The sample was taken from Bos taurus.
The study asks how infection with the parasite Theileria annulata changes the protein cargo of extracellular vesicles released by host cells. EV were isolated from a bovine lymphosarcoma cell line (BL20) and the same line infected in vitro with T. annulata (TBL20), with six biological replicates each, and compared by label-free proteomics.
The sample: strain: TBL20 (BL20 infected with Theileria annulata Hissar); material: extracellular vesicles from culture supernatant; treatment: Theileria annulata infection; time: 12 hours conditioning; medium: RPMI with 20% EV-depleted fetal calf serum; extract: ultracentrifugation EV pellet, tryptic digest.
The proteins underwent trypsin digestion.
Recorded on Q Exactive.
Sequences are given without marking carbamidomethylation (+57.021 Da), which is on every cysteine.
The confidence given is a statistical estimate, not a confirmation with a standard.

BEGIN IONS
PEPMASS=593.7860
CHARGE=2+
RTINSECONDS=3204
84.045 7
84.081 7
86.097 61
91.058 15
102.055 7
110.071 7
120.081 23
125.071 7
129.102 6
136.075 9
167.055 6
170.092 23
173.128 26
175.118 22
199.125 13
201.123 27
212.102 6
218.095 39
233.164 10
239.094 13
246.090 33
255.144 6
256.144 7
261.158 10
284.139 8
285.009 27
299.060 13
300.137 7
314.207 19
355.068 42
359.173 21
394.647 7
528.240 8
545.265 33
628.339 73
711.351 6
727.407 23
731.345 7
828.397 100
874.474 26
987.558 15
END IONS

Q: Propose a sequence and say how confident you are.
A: NMIPWPASDR
Probability: 99%

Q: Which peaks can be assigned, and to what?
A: 86.10 (Imm-L/I) | 175.12 (y1+) | 218.10 (a2+) | 246.09 (b2+) | 359.17 (b3+) | 528.24 (y5-NH3+) | 545.27 (y5+) | 731.35 (y6+) | 828.40 (y7+)
Probable second peptide in the scan: SILFVPTSAPR, 2+, precursor 594.34. Ions: 201.12 (b2+) | 314.21 (b3+) | 628.34 (y6+) | 727.41 (y7+) | 874.47 (y8+) | 987.56 (y9+)